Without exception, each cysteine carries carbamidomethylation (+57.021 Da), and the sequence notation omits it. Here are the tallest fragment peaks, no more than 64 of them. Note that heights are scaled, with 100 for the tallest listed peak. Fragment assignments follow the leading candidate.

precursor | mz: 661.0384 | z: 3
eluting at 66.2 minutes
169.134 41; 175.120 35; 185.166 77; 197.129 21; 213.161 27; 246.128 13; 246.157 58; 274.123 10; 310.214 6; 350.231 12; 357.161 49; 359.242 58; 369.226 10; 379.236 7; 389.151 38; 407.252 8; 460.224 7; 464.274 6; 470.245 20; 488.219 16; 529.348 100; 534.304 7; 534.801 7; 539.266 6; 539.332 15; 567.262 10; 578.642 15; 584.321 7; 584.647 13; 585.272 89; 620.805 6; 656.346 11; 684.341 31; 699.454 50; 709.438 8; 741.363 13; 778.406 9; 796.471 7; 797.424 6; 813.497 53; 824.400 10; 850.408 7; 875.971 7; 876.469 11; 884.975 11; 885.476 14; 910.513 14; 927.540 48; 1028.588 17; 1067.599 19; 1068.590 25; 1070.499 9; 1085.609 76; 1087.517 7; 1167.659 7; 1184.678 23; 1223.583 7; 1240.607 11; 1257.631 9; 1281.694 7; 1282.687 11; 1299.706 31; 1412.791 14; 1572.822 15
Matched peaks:
- 169.134: int(PV-CO)
- 175.120: y1+
- 185.166: a2+
- 197.129: int(PV)
- 213.161: b2+
- 246.128: int(CL-CO)
- 246.157: y2+
- 274.123: int(CL)
- 310.214: b3+
- 350.231: y5++
- 357.161: int(PVC)
- 359.242: y3+
- 389.151: int(CLD)
- 407.252: y6++
- 464.274: y7++
- 470.245: int(LPVC)
- 488.219: int(VCLD)
- 529.348: y4+
- 534.304: y9-H2O++
- 534.801: y9-NH3++
- 585.272: int(PVCLD)
- 684.341: int(PVCLDV)
- 699.454: y5+
- 778.406: y13-NH3++
- 796.471: y6-NH3+
- 797.424: b7+
- 813.497: y6+
- 875.971: y15-H2O++
- 876.469: y15-NH3++
- 884.975: y15++
- 885.476: y15++ M+1
- 910.513: y7-NH3+
- 927.540: y7+
- 1028.588: y8+
- 1067.599: y9-H2O+
- 1068.590: y9-NH3+
- 1085.609: y9+
- 1167.659: y10-NH3+
- 1184.678: y10+
- 1281.694: y11-H2O+
- 1282.687: y11-NH3+
- 1299.706: y11+
- 1412.791: y12+
- 1572.822: y13+
Top candidate: VLPVCLDVGTNNK[Acetyl]K[Acetyl]LAR
Match confidence: probable
Modifications: acetylation on K13 and acetylation on K14
From protein: NAD-dependent malic enzyme, mitochondrial (MAE1, P36013)
Protein positions: 274-290
Order taken from the database: V1-L2

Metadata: Source species: Saccharomyces cerevisiae. Experimental condition: material: cells; medium: medium lacking leucine and uracil. Protease used: trypsin. Recorded with HCD fragmentation (instrument: Orbitrap Eclipse).